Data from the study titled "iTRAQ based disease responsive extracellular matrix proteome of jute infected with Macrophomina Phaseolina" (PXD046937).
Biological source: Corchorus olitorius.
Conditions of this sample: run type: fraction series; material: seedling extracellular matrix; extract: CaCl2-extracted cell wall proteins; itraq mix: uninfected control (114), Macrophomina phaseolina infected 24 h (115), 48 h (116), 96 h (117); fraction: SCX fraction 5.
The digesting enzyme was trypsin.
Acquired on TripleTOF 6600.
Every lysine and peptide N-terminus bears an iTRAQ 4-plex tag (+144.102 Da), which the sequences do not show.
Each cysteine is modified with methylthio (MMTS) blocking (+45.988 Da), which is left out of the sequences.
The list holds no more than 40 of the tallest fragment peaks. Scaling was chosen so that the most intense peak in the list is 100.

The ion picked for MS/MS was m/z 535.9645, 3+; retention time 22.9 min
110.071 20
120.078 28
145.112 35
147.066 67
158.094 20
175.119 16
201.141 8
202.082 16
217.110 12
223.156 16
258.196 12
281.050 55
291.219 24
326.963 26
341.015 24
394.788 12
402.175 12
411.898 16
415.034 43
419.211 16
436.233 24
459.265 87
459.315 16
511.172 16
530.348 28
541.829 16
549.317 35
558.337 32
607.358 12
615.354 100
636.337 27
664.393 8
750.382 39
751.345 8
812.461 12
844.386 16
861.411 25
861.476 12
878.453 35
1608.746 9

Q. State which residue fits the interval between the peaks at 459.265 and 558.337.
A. A gap of 99.072 fits valine (V), residue mass 99.068.

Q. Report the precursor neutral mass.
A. Evaluating 3 × (m/z − 1.00728) gives 1604.872 Da.

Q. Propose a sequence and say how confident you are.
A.
* ISNVGLQNSLNFR (99%)

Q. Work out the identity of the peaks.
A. 145.112: intact tag, 158.094: y1-17, 175.119: y1, 202.082: int SN, 258.196: b1, 419.211: y3-17, 436.233: y3, 459.265: b3, 530.348: a4, 549.317: y4, 558.337: b4, 615.354: b5, 636.337: y5, 750.382: y6, 861.411: y7-17, 878.453: y7

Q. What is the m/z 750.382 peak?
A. m/z 750.382 is labelled y6, which refers to the last 6 residues (NSLNFR), charge 1+.

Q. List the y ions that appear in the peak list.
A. y1, y3, y4, y5, y6 and y7.

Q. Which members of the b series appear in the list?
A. b1, b3, b4 and b5.